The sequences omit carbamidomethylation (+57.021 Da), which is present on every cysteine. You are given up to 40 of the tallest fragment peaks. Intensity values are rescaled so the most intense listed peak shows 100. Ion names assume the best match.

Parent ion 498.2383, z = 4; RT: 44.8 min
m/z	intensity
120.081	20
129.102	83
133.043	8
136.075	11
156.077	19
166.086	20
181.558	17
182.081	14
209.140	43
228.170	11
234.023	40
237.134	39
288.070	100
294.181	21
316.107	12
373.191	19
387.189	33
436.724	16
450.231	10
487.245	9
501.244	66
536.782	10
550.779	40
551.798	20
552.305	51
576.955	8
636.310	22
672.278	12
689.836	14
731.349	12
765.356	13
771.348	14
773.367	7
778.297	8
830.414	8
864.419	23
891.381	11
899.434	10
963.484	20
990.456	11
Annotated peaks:
y1: 156.077
y2: 316.107
y5: 672.278
y6: 771.348
y7: 899.434
y14 3+: 576.955
imm C(cam): 133.043
Proposed sequence: TCCSRDVIVKVDQICH, highly likely, 90%
Monoisotopic mass: 1988.9230 Da
Intensity explained: 9%
Bonds covered: 6 of 15
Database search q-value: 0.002
Organism: Homo sapiens

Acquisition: organism=Homo sapiens. Proteolysis: chymotrypsin. Data were collected with HCD fragmentation on Orbitrap Eclipse.